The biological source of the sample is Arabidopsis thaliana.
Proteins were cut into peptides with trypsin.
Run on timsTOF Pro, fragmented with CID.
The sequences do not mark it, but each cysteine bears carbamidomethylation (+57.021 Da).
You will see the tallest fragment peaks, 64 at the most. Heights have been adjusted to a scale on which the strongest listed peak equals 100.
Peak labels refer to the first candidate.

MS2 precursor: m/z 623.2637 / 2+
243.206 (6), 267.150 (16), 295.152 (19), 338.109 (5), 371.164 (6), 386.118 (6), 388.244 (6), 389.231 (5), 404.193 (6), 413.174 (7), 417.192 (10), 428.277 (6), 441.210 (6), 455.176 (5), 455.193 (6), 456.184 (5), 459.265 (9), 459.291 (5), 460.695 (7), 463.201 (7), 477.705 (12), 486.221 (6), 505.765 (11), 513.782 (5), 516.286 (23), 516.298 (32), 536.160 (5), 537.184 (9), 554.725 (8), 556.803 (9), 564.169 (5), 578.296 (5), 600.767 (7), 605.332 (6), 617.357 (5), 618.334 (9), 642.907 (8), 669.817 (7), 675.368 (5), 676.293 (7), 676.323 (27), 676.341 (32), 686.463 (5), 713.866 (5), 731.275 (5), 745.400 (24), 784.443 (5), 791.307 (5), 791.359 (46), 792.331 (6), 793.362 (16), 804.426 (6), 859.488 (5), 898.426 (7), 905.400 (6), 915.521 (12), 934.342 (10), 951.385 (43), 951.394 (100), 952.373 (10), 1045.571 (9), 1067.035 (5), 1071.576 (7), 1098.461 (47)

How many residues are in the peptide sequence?
Length: 11 residues.

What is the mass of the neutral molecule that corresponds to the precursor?
1244.513 Da, obtained as 2 × (m/z − 1.00728).

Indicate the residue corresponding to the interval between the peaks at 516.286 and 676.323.
The separation is 160.037, consistent with cysteine (C) with carbamidomethylation at residue mass 160.031.

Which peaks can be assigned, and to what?
y5 at 459.27, y6 at 516.29, y7 at 676.32, y8 at 791.36, y9 at 951.39, y10 at 1098.46, b3 at 455.18, y9-NH3 at 934.34, a2 at 267.15

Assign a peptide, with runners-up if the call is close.
FFCDCGAGGVR
Confidence: confident
Alternative assignments: nothing close

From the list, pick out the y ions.
y5, y6, y7, y8, y9 and y10.